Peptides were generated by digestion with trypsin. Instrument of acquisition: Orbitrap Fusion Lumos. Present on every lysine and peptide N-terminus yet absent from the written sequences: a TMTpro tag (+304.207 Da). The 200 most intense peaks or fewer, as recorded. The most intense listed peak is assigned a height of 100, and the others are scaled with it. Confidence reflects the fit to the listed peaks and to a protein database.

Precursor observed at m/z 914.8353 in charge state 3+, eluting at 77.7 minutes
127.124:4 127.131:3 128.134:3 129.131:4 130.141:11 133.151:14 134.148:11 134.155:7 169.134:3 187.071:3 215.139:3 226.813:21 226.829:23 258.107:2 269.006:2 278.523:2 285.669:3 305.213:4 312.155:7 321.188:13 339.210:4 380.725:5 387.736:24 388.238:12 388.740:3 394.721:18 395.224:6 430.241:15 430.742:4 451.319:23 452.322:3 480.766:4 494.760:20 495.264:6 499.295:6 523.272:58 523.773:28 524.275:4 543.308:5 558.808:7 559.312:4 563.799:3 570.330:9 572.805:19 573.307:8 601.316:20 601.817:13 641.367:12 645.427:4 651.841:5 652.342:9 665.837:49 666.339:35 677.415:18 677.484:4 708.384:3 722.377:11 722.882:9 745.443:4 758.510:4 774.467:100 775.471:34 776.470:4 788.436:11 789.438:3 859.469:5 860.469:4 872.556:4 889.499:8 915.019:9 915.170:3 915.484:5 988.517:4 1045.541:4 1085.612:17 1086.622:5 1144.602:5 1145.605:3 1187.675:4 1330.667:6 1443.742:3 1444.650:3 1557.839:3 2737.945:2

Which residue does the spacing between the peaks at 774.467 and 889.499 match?
The difference is 115.032, which corresponds to aspartate (D), residue mass 115.027.

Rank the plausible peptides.
1. GHAAFAEGVGEILTPVDPPEK (almost certain)

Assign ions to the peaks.
774.467 (y4) | 523.272 (b8^2+) | 665.837 (b11^2+) | 666.339 (b11^2+ iso1) | 775.471 (y4 iso1) | 523.773 (b8^2+ iso1) | 387.736 (y4^2+) | 451.319 (y1) | 601.316 (b10^2+) | 494.760 (b7^2+) | 572.805 (b9^2+) | 394.721 (b5^2+) | 677.415 (y3) | 1085.612 (y7) | 430.241 (b6^2+) | 133.151 (reporter) | 601.817 (b10^2+ iso1) | 321.188 (b4^2+) | 641.367 (b4) | 388.238 (y4^2+ iso1) | 130.141 (reporter) | 788.436 (b5) | 134.148 (reporter) | 722.377 (b12^2+) | 570.330 (b3) | 722.882 (b12^2+ iso1) | 889.499 (y5) | 573.307 (b9^2+ iso1) | 134.155 (reporter) | 312.155 (int(PVD)) | 395.224 (b5^2+ iso1) | 495.264 (b7^2+ iso1) | 1330.667 (b11) | 499.295 (b2) | 1144.602 (b9) | 543.308 (y7^2+) | 859.469 (b6) | 1086.622 (y7 iso1) | 430.742 (b6^2+ iso1) | 127.124 (reporter) | 1045.541 (b8) | 339.210 (y3^2+) | 524.275 (b8^2+ iso2) | 860.469 (b6 iso1) | 988.517 (b7) | 129.131 (reporter) | 776.470 (y4 iso2) | 305.213 (intact tag) | 187.071 (int(EG)) | 563.799 (b9-18^2+) | 1443.742 (b12) | 1145.605 (b9 iso1) | 127.131 (reporter) | 388.740 (y4^2+ iso2) | 452.322 (y1 iso1) | 215.139 (int(LT)) | 128.134 (reporter) | 285.669 (b3^2+) | 789.438 (b5 iso1) | 258.107 (int(AEG))

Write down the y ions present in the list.
y1, y3, y4, y5 and y7.

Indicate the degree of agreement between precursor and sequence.
m/z calculated: 914.8368. Resulting error: -1.6 ppm.

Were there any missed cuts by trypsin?
None were missed.